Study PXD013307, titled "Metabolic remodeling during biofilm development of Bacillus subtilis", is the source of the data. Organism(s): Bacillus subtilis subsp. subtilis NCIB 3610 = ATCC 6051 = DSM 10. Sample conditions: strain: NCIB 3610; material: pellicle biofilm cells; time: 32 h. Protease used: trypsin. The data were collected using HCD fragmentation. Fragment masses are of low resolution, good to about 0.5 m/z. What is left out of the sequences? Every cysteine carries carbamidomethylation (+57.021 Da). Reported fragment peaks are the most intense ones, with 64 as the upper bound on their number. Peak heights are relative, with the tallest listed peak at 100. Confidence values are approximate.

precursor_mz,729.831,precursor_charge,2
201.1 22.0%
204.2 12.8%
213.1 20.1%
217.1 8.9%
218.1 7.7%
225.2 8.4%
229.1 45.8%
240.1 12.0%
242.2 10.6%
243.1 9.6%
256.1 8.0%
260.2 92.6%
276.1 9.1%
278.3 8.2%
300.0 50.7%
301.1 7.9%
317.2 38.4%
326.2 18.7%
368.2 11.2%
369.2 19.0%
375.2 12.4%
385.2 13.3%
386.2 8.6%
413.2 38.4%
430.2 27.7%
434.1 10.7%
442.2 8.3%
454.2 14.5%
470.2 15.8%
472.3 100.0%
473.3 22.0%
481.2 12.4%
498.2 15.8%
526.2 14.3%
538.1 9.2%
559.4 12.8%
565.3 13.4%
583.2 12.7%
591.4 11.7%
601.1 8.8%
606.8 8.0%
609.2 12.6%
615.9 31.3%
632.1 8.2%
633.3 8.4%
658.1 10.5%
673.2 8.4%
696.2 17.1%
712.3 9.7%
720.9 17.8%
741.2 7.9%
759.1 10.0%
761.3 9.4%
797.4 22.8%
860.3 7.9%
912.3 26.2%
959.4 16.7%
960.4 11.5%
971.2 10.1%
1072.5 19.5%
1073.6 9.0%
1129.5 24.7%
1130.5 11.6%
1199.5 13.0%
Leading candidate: LDTGCDTSHPDLK
Confidence: 0.99
PTMs: only the fixed ones; Molecular formula: C59H95N17O24S; Monoisotopic mass: 1457.6457 Da; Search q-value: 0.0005; Protein: Major intracellular serine protease (isp, P11018); Cleavage: one end was not made by the enzyme; Order not shown by the fragments: L12-K13
Peak identities: 201.1 a2+, 229.1 b2+, 242.2 y2-H2O+, 260.2 y2+, 369.2 b4-H2O+, 375.2 y3+, 454.2 y4-H2O+, 472.3 y4+, 473.3 y4+ 13C, 565.3 y10++, 609.2 y5+, 615.9 y11++, 673.2 y12++, 696.2 y6+, 720.9 p-H2O++, 797.4 y7+, 912.3 y8+, 959.4 a9+, 1072.5 y9+, 1073.6 y9+ 13C, 1129.5 y10+, 1130.5 y10+ 13C, 1199.5 b11+